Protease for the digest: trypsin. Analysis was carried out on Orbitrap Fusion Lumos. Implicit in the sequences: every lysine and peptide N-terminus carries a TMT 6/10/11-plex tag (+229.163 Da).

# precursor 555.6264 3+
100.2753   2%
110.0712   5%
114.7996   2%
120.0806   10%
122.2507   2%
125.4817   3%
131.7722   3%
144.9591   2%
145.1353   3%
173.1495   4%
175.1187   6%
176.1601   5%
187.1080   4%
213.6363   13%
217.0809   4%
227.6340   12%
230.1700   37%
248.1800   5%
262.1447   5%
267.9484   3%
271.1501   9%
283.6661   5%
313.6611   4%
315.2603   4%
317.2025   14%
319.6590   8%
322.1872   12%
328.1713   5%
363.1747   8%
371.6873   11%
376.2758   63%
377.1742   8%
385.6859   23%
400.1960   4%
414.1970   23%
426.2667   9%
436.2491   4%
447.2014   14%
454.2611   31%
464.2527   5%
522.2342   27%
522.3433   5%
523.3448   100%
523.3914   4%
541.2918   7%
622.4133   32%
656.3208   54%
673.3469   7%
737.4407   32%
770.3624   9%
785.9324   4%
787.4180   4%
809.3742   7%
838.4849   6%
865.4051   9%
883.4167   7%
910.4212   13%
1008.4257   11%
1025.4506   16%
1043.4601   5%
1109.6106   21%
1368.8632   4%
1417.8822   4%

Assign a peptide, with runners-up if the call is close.
SHSDNGTDVFK
How sure: 99%

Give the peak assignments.
110.0712 (imm H), 120.0806 (imm F), 217.0809 (int TD), 227.6340 (b(2)(2+)), 230.1700 (intact tag), 262.1447 (b(3)-H2O(2+)), 271.1501 (b(3)(2+)), 317.2025 (b(1)), 319.6590 (b(4)-H2O(2+)), 376.2758 (y(1)), 377.1742 (b(5)-NH3(2+)), 385.6859 (b(5)(2+)), 414.1970 (b(6)(2+)), 426.2667 (a(2)), 436.2491 (b(2)-H2O), 454.2611 (b(2)), 522.2342 (b(8)(2+)), 523.3448 (y(2)), 541.2918 (b(3)), 622.4133 (y(3)), 656.3208 (b(4)), 737.4407 (y(4)), 770.3624 (b(5)), 809.3742 (b(6)-H2O), 838.4849 (y(5)), 910.4212 (b(7)-H2O), 1025.4506 (b(8)-H2O), 1043.4601 (b(8))